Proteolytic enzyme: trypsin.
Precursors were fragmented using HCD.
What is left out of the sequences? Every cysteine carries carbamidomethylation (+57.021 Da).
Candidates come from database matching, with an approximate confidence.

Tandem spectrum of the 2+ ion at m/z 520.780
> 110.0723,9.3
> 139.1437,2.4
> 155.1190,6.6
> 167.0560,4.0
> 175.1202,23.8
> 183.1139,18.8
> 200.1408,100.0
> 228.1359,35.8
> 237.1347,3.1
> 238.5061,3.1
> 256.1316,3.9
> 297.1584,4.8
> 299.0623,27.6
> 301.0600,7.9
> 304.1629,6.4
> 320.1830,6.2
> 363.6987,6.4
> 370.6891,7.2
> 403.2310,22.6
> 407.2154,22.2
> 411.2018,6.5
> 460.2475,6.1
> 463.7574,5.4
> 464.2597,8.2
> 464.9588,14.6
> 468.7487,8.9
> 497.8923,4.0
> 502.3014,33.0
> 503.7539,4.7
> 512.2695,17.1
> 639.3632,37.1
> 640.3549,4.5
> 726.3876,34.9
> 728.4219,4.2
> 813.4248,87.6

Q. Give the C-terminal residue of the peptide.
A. R = arginine.

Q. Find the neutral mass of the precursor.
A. 1039.545 Da, which is the difference m/z − 1.00728 multiplied by 2.

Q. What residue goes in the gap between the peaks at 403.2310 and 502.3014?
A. Measured gap 99.0704 versus residue mass 99.0684: a match to valine (V).

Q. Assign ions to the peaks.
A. a2 200.1408, y7 813.4248, y5 639.3632, b2 228.1359, y6 726.3876, y4 502.3014, y1 175.1202, y3 403.2310, y7++ 407.2154, prec-NH3++ 512.2695, H immonium 110.0723, SSHV internal 411.2018, y2 304.1629, y6++ 363.6987, y5++ 320.1830, y8++ 463.7574, b3-H2O 297.1584, HV internal 237.1347

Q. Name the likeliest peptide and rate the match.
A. NLSSHVVER
Confidence in the match: confident, 99%

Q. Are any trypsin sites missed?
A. Missed sites: 0.